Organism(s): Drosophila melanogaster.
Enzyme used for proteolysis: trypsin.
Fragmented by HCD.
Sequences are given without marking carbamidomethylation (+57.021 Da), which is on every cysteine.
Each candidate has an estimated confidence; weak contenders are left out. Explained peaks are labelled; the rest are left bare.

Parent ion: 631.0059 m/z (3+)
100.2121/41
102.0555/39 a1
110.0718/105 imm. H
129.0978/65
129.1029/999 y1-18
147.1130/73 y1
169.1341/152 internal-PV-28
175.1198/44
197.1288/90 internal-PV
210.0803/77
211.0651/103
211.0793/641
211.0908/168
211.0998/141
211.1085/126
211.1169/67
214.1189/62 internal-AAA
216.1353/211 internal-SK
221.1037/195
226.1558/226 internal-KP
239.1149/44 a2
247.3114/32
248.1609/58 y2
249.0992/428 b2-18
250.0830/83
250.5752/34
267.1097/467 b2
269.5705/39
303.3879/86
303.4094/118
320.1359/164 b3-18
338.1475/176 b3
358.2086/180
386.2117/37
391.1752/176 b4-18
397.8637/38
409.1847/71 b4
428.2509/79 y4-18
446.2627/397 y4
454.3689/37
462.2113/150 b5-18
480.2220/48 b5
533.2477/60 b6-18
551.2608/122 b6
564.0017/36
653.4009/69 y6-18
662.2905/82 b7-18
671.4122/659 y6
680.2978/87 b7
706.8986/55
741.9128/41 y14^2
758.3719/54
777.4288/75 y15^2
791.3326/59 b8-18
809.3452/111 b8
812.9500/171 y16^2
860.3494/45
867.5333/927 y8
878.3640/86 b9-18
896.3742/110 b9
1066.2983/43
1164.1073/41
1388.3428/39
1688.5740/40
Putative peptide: EHAAAAEESKPVPKPTTK
Confidence: firm
Modifications: none; Elemental formula: C82H135N23O28; Precursor mass error: +5.9 ppm; Share of listed intensity explained: 72%; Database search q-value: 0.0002; Source protein: D.melanogaster coding region cloned by GAL4 enhancer trap line (Chchd3, Q24269); Residues: 45-62; Neutral mass: 1889.996 Da; Order not fixed by the main ion series: E1-H2, P11-V12, P13-K14, P15-T16